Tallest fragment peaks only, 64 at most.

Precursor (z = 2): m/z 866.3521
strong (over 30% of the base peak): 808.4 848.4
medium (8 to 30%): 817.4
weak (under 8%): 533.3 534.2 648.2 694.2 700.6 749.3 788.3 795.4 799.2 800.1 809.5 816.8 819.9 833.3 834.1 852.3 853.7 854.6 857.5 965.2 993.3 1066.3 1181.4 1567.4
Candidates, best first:
- ETNVS[+79.9663]KEDTDQEEK, likely
- ET[+79.9663]NVSKEDTDQEEK, long shot
These differ only in where the modification sits.
Protein: PC4 and SFRS1-interacting protein (Psip1, Q99JF8)
Protein positions: 114-127
Labelled peaks for the first candidate: 817.4 parent-H3PO4(2+); 1181.4 b10-H2O; 533.3 y4; 965.2 b8-H2O; 749.3 y6; 534.2 y4 13C

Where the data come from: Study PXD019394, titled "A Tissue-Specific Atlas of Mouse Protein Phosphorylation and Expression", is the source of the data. Sample organism: Mus musculus. The sample: run type: fraction series; material: testis; extract: phosphopeptides, SCX-IMAC enrichment; fraction: 8. The proteins were cleaved with trypsin. Mass spectrometer LTQ Orbitrap, fragmentation CID. Fragment tolerance: 0.5 m/z.